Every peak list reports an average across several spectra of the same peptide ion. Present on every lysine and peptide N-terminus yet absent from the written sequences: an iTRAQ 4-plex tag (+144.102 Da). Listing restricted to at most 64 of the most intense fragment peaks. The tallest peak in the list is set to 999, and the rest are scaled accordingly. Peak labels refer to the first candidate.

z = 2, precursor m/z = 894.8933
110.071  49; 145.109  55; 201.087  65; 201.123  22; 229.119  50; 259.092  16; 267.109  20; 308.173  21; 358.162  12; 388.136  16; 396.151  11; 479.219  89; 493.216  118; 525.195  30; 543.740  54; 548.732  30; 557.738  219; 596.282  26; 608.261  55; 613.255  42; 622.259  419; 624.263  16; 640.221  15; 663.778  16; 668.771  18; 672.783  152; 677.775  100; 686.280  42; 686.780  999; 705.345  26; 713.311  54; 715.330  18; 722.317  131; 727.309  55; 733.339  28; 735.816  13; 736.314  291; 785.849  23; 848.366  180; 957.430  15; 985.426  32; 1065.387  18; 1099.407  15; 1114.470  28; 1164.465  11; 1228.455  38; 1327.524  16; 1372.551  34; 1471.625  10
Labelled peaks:
b1 +Y: 308.173
b5: 596.282
b6 +H: 733.339
b7 +D: 848.366
b8 +H: 985.426
b8(2+): 493.216
b9 +E: 1114.470
b9(2+): 557.738
b10(2+) +E: 622.259
b11 +E: 1372.551
b11(2+): 686.780
b12 +V: 1471.625
b12(2+): 736.314
b13(2+) +V: 785.849
y2-H2O: 201.087
b6-H2O: 715.330
b9-H2O(2+): 548.732
b10-H2O(2+): 613.255
b11-H2O(2+): 677.775
b12-H2O(2+): 727.309
a6: 705.345
a8: 957.430
internal EV-CO: 201.123
internal EV: 229.119
internal EE: 259.092
internal HE: 267.109
internal EEV: 358.162
internal EEE: 388.136
internal HEE: 396.151
internal HEEE: 525.195
Imm-H: 110.071
tag ion: 145.109
Ranking:
1. YGSGSHDHEEEVVEA	0.99
Elemental formula: C72[13C]3H109N20[15N]O30
Monoisotopic mass: 1787.7720 Da
Share of listed intensity explained: 80%
Backbone bonds with an ion: 10 of 14
Order not shown by the fragments: G2-S5, E14-A15

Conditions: The sample derives from Plasmodium falciparum. Fragmentation used: HCD.